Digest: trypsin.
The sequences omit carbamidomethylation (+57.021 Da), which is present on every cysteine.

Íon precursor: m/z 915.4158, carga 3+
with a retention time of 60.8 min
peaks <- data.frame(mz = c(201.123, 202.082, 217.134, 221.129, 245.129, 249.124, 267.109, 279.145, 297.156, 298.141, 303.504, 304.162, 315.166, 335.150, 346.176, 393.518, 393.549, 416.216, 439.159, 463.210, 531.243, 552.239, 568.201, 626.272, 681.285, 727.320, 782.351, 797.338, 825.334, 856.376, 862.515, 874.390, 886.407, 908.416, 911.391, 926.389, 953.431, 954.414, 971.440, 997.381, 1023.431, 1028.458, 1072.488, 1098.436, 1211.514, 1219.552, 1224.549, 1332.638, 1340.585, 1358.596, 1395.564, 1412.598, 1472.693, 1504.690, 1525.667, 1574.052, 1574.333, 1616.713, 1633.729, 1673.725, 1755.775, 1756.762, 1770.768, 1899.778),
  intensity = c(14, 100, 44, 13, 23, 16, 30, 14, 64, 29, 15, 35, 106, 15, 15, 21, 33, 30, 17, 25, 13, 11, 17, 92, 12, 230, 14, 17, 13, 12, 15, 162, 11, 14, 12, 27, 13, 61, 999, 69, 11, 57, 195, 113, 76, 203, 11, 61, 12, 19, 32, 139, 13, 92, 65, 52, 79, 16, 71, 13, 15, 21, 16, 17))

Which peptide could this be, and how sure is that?
NSLTSDNIEHEGDIFTPFTYQCR (99%)

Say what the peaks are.
335.150 -> y2, 463.210 -> y3, 626.272 -> y4, 727.320 -> y5, 874.390 -> y6, 971.440 -> y7, 1072.488 -> y8, 1219.552 -> y9, 1332.638 -> y10, 1504.690 -> y12, 1633.729 -> y13, 202.082 -> b2, 315.166 -> b3, 416.216 -> b4, 1412.598 -> b13, 1525.667 -> b14, 856.376 -> y6-H2O, 953.431 -> y7-H2O, 954.414 -> y7-NH3, 1616.713 -> y13-NH3, 297.156 -> b3-H2O, 298.141 -> b3-NH3, 1395.564 -> b13-NH3, 1755.775 -> b16-H2O, 1756.762 -> b16-NH3, 201.123 -> SL internal, 217.134 -> PF-CO internal, 221.129 -> FT-CO internal, 245.129 -> PF internal, 249.124 -> FT internal, 267.109 -> EH internal, 346.176 -> FTP internal, 439.159 -> HEGD internal